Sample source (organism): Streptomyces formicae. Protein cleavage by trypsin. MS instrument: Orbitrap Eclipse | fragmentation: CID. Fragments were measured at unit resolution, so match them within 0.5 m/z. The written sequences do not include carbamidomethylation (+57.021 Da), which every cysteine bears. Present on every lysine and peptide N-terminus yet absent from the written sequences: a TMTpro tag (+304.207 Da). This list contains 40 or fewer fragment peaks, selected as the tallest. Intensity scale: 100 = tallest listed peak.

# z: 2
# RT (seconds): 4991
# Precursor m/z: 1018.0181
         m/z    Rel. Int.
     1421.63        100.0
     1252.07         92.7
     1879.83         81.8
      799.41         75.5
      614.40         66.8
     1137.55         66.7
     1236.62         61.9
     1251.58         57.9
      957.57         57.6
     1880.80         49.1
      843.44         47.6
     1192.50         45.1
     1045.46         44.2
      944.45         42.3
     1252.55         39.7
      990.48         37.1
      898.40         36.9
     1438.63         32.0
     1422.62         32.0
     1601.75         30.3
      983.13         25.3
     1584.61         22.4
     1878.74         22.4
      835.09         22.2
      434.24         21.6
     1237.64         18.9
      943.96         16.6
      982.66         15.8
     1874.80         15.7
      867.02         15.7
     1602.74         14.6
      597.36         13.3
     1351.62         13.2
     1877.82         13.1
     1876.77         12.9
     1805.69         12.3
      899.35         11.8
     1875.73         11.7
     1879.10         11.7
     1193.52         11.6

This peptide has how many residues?
Residue count: 12.

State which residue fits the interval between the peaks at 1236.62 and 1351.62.
With a residue mass of 115.03, aspartate (D) matches the gap of 115.00.

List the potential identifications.
EYSDVFFGGDYK, very strong

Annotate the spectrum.
1421.63 (b10); 799.41 (b4); 614.40 (y2); 1137.55 (y7); 1236.62 (y8); 843.44 (y5); 1192.50 (b7); 1045.46 (b6); 990.48 (y6); 898.40 (b5); 1438.63 (y10); 1422.62 (b10 isotope); 1601.75 (y11); 1584.61 (b11); 434.24 (b1); 1237.64 (y8 isotope); 1602.74 (y11 isotope); 597.36 (b2 or y2-NH3); 1351.62 (y9); 899.35 (b5 isotope); 1193.52 (b7 isotope)